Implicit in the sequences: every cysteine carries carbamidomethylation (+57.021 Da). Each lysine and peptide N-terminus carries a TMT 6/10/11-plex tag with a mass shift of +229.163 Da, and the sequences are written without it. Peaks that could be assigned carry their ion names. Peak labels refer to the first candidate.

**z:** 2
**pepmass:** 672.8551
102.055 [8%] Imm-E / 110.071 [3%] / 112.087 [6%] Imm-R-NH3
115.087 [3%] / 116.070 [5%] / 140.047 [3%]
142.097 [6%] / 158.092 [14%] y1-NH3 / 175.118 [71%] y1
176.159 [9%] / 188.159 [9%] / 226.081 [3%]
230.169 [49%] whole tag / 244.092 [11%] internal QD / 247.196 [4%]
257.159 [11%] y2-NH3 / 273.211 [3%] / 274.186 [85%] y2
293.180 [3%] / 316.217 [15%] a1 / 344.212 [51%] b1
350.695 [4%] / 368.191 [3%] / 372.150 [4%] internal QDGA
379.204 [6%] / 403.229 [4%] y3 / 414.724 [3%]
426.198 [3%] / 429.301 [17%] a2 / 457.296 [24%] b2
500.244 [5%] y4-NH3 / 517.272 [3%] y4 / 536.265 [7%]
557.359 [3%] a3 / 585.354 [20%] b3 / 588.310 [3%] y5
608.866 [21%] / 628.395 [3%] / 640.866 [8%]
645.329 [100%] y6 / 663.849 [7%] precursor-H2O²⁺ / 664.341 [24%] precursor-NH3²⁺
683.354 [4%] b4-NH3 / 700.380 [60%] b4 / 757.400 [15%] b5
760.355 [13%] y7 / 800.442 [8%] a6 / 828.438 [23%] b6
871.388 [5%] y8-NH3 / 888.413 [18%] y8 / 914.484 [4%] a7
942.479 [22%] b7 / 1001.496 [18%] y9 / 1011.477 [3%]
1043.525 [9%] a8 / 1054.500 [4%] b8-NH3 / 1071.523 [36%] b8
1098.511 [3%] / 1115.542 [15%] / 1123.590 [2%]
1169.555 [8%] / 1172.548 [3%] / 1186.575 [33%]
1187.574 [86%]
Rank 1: NIQDGANEVR (99%)
Mods: only the fixed ones | Error: -3.0 ppm | Matched intensity: 75% | Cleavages seen: 9 of 9 | Protein match: TOG domain-containing protein (NEMVEDRAFT_v1g168356, A7SAH1) | Protein positions: 1213-1222 | Organism: Nematostella vectensis

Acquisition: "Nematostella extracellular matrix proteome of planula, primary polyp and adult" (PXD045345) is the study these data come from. Material from Nematostella vectensis was analysed. Sample details: material: decellularized mesoglea (extracellular matrix). The digesting enzyme was trypsin. Measured on Q Exactive.